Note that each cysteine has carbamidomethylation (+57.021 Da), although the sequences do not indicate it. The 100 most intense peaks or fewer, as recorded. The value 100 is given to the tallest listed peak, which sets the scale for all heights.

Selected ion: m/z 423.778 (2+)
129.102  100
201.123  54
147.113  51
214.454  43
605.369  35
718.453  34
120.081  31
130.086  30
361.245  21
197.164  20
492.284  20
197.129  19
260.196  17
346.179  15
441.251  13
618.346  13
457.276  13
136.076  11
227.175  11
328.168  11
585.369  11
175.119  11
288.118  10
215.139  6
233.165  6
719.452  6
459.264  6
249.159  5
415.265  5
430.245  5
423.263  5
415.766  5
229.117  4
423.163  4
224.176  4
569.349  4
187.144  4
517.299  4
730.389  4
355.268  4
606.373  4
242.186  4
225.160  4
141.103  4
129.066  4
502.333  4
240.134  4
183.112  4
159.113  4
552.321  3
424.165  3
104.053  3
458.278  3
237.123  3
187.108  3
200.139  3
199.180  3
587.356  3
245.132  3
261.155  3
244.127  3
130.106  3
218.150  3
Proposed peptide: KLIMTIK
Estimated confidence: near certain
Not ruled out: none
Mods: none; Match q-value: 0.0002; Precursor neutral mass: 845.541 Da; Order not shown by the fragments: none
Explained peaks: 147.113 y1 | 260.196 y2 | 361.245 y3 | 492.284 y4 | 605.369 y5 | 718.453 y6 | 242.186 b2 | 355.268 b3 | 587.356 b5 | 129.102 y1-H2O | 130.086 y1-NH3 | 224.176 b2-H2O | 225.160 b2-NH3 | 569.349 b5-H2O | 415.265 p-NH3^2+ | 328.168 int IMT-H2O | 346.179 int IMT | 459.264 int LIMT | 104.053 M immonium | 130.106 y1-H2O 13C | 415.766 p-NH3^2+ 13C | 606.373 y5 13C | 719.452 y6 13C

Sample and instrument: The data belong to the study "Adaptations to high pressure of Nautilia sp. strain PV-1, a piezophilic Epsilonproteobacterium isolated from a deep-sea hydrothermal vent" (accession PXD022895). The sample originates from Nautilia sp. PV-1. Experimental condition: strain: PV-1; material: cells; genome: NZ_CP026530. Digestion was done with trypsin. These spectra were measured on Q Exactive HF.